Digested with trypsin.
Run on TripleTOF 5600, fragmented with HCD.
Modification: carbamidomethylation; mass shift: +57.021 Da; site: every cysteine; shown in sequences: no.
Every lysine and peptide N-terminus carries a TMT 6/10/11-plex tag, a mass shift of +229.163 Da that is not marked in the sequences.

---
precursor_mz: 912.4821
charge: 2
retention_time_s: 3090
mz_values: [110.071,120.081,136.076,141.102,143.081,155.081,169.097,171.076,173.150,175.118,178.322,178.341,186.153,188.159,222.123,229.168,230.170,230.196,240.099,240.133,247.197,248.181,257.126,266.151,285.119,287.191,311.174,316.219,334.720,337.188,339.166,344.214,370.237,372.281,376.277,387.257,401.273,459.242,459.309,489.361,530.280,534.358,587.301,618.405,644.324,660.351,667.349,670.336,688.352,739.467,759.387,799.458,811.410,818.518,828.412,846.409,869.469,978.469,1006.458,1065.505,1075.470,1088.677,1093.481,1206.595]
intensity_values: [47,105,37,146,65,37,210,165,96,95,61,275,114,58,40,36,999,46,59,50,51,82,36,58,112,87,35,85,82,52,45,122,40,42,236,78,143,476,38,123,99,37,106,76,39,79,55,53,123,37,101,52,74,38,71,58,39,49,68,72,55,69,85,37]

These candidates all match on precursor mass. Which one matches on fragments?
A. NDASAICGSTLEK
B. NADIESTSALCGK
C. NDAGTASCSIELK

Select C (NDAGTASCSIELK).

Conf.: 99%
Identified fragments:
cleaved tag: 230.17
a1: 316.22
b1: 344.21
y1: 376.28
b2: 459.24
y2: 489.36
b3: 530.28
b4: 587.30
y3: 618.41
a5: 660.35
b5-H2O: 670.34
b5: 688.35
b6: 759.39
y5: 818.52
b7-H2O: 828.41
b8: 1006.46
b9-H2O: 1075.47
b9: 1093.48